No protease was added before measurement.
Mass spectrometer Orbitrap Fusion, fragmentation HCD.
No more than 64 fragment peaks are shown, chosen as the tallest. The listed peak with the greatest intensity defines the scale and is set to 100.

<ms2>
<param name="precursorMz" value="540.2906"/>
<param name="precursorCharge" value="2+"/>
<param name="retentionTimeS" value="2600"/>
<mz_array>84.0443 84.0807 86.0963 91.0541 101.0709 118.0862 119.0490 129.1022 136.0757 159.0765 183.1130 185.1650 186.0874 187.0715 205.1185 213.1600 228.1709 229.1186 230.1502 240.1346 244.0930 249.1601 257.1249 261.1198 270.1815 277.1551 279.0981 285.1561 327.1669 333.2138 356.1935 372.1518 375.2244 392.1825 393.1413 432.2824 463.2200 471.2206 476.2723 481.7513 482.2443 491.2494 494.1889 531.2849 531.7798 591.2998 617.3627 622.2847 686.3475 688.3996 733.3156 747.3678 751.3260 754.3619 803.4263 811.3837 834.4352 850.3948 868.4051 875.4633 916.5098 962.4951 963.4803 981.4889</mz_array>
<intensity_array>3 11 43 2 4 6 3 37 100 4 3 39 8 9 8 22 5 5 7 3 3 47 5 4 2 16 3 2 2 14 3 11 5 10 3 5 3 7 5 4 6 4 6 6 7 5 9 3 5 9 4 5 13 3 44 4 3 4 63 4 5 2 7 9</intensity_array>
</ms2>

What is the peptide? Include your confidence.
YLDAGQVKSV (99%)

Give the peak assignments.
136.08 -> immonium Y | 249.16 -> a2 | 803.43 -> y8 | 86.10 -> immonium L/I | 277.16 -> b2 | 333.21 -> y3 | 84.08 -> immonium K-NH3 | 372.15 -> int. DAGQ | 392.18 -> b3 | 688.40 -> y7 | 617.36 -> y6 | 187.07 -> int. DA | 205.12 -> y2 | 186.09 -> int. GQ | 531.78 -> precursor-NH3++ | 118.09 -> y1 | 531.28 -> precursor-H2O++ | 228.17 -> int. VK | 916.51 -> y9 | 229.12 -> int. LD | 747.37 -> b7 | 257.12 -> int. AGQ | 432.28 -> y4 | 875.46 -> b8 | 159.08 -> int. DA-CO | 101.07 -> immonium Q | 481.75 -> b9++ | 244.09 -> int. DAG | 84.04 -> immonium Q-NH3 | 463.22 -> b4 | 356.19 -> int. AGQV | 962.50 -> b9 | 285.16 -> int. GQV
Probably co-isolated: VLGGYDTKEV/2 at m/z 540.78, with 213.16 -> b2 | 270.18 -> b3 | 375.22 -> y3 | 476.27 -> y4 | 591.30 -> y5 | 754.36 -> y6 | 811.38 -> y7 | 834.44 -> b8 | 868.41 -> y8 | 963.48 -> b9 | 981.49 -> y9